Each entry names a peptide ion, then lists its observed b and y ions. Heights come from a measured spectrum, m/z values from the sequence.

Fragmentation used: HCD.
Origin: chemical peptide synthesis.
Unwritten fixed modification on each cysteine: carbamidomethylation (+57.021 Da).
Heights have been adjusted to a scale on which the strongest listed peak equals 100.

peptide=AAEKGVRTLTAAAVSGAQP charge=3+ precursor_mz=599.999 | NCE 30
116.071;85 y1
143.081;3 b2
244.129;6 y2
272.124;2 b3
315.166;4 y3
457.241;2 b5
549.817;7 b11^2
556.309;2 b6
585.336;30 b12^2
620.854;100 b13^2
670.388;42 b14^2
671.378;8 y14^2
712.410;2 b7
713.904;16 b15^2
742.415;35 b16^2
763.936;6 y16^2
777.934;19 b17^2
828.457;1 y17^2
841.963;14 b18^2
926.542;2 b9
1027.589;2 b10
1098.627;3 b11
1169.664;3 b12
1240.701;8 b13
1242.680;1 y13
1339.769;4 b14
1554.860;2 b17

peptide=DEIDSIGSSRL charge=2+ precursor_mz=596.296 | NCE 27
132.102;2 y1
245.077;78 b2
288.203;1 y2
358.161;17 b3
360.206;1 y7^2
375.235;5 y3
462.267;12 y4
473.188;12 b4
474.261;6 y9^2
519.289;100 y5
560.220;13 b5
632.373;25 y6
673.304;2 b6
719.405;43 y7
730.325;1 b7
834.432;90 y8
947.516;29 y9

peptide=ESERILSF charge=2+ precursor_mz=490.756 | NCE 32
166.086;100 y1
253.118;68 y2
502.226;18 b4
615.310;22 b5
635.388;7 y5
728.394;36 b6
764.430;12 y6
815.426;21 b7
851.462;13 y7

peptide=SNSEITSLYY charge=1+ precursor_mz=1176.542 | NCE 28
182.081;2 y1
202.082;29 b2
289.114;16 b3
345.145;42 y2
418.157;100 b4
458.229;9 y3
531.241;70 b5
545.261;12 y4
632.289;48 b6
646.308;11 y5
719.321;48 b7
759.392;5 y6
832.405;46 b8

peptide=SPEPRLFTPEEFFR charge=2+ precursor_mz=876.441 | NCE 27
175.119;8 y1
185.092;1 b2
314.135;1 b3
469.256;8 y3
567.289;2 b5
598.298;8 y4
642.317;2 b11^2
715.851;1 b12^2
719.878;100 y11^2
784.399;11 y12^2
789.385;1 b13^2
824.394;4 y6
827.441;2 b7
832.925;2 y13^2
925.441;2 y7
928.489;2 b8
1072.510;2 y8
1154.584;7 b10
1185.594;3 y9
1283.627;6 b11
1430.695;1 b12
1577.763;3 b13

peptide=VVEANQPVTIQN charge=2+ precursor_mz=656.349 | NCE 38
133.061;100 y1
199.144;93 b2
261.119;93 y2
328.187;47 b3
374.203;11 y3
399.224;28 b4
475.251;4 y4
513.267;33 b5
641.325;79 b6
671.372;21 y6
738.378;8 b7
837.446;6 b8
938.494;3 b9

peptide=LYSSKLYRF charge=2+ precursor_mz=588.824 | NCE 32
277.155;18 b2
322.187;4 y2
363.719;4 y5^2
364.187;5 b3
407.235;5 y6^2
450.751;32 y7^2
485.251;12 y3
506.285;5 b8^2
532.282;36 y8^2
579.314;3 b5
598.335;30 y4
692.398;1 b6
726.430;13 y5
813.462;28 y6
900.494;100 y7
1063.557;14 y8

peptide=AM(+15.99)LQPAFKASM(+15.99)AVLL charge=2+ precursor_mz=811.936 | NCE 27
132.102;1 y1
219.080;100 b2
245.186;35 y2
332.164;60 b3
344.254;2 y3
460.222;76 b4
531.276;4 b10^2
557.275;2 b5
582.328;3 y11^2
604.794;13 b11^2
628.312;7 b6
640.312;59 b12^2
689.846;23 b13^2
746.389;7 b14^2
775.381;21 b7
848.491;5 y8
903.476;2 b8
974.513;4 b9
995.559;4 y9
1061.545;6 b10
1066.597;2 y10
1163.649;68 y11
1208.580;3 b11
1279.617;8 b12
1291.708;3 y12
1378.686;12 b13
1404.792;6 y13

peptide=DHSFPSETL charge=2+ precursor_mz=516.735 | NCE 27
132.102;47 y1
233.150;80 y2
253.093;21 b2
292.627;2 b5^2
336.143;3 b6^2
340.125;14 b3
362.192;1 y3
400.664;3 b7^2
451.188;14 b8^2
487.194;44 b4
546.277;8 y5
584.246;9 b5
671.278;18 b6
800.321;100 b7
901.369;39 b8